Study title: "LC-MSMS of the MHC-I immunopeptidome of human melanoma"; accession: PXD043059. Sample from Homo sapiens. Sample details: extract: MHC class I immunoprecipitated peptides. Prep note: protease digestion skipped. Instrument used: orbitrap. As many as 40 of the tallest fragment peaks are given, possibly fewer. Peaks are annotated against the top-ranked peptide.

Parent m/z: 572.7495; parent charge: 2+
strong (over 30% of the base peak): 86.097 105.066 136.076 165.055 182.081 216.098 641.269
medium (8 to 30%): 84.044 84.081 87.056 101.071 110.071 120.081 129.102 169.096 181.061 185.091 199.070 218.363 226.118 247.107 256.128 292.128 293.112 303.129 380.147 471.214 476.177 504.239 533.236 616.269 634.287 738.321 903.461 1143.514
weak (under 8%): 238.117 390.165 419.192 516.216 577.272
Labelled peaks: 182.081 (y1 +Y) | 216.098 (b2 +SQ) | 303.129 (b3 +S) | 471.214 (b5 +PA) | 634.287 (b6 +Y) | 292.128 (y2-H2O) | 293.112 (y2-NH3) | 380.147 (y3-NH3) | 199.070 (b2-NH3) | 616.269 (b6-H2O) | 169.096 (internal PA) | 185.091 (internal SP) | 238.117 (internal SPA-H2O) | 256.128 (internal SPA) | 419.192 (internal SPAY) | 533.236 (internal PAYNS) | 84.044 (immonium Q-NH3) | 87.056 (immonium N) | 101.071 (immonium Q) | 136.076 (immonium Y)
Putative peptide: SQSPAYNSQY
Estimated confidence: 0.99
Calculated monoisotopic mass: 1143.4833 Da | Precursor error: +1.0 ppm | Matched intensity: 58% | Backbone bonds with an ion: 5 of 9 | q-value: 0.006 | Neutral mass: 1143.484 Da